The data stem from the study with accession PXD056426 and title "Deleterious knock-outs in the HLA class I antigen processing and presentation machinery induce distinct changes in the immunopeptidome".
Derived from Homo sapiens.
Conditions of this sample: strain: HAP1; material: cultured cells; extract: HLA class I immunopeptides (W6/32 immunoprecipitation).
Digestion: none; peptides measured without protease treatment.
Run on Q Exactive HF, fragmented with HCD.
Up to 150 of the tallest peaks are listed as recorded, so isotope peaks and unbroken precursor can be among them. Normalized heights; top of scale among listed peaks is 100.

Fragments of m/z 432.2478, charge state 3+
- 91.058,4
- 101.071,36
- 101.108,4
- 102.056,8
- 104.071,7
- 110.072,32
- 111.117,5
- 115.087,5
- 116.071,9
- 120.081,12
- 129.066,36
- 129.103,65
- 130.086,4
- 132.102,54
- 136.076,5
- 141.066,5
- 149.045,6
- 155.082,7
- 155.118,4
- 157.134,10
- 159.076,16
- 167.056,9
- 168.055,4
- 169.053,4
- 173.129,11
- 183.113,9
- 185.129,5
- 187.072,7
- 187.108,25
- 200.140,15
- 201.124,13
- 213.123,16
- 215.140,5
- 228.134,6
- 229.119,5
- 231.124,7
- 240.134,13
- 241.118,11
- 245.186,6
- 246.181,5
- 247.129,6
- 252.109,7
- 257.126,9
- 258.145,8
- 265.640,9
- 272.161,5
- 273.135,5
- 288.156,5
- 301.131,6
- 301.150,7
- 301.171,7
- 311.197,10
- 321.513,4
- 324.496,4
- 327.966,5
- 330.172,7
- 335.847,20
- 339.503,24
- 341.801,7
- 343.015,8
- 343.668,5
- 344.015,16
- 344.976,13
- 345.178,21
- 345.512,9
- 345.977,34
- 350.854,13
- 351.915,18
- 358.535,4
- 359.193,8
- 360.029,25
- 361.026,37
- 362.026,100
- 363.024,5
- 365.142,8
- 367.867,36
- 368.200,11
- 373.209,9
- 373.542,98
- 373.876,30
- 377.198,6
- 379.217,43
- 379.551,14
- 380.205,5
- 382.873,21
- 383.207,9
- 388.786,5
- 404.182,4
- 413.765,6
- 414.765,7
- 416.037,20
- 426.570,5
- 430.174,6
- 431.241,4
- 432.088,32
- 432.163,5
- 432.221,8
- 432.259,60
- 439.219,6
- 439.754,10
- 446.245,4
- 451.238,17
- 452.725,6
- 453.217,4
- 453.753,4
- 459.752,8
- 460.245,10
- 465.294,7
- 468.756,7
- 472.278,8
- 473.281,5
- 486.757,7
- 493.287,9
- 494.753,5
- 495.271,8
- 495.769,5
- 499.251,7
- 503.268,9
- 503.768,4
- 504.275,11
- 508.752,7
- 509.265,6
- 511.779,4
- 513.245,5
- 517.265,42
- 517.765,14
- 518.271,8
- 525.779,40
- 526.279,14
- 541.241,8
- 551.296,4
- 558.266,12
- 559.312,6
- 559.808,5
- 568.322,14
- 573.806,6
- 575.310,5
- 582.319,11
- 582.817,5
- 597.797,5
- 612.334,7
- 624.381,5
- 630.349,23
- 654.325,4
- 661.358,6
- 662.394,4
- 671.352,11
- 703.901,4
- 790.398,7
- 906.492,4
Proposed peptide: KEYHIKHNIL, probability 99%
Mods: none
Elemental formula: C60H95N17O15
Bonds covered: 6 of 9
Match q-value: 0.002
Order not shown by the fragments: K1-E2, Y3-H4, K6-H7
Fragment ions: y1 (132.102) | y2 (245.186) | y5 (624.381) | b2 (258.145) | b4 (558.266) | b5 (671.352) | b7++ (468.756) | b8++ (525.779) | b9++ (582.319) | y9-NH3++ (575.310) | b2-H2O (240.134) | b2-NH3 (241.118) | b3-NH3 (404.182) | b4-NH3 (541.241) | b5-NH3 (654.325) | b7-H2O++ (459.752) | b7-NH3++ (460.245) | b8-NH3++ (517.265) | b9-NH3++ (573.806) | a1 (101.108) | precursor-NH3+++ (426.570) | Imm-E (102.056) | Imm-H (110.072) | Imm-Y (136.076) | b8-NH3++ isotope (517.765) | b8-NH3++ 2nd isotope (518.271) | b8++ isotope (526.279) | b9++ isotope (582.817)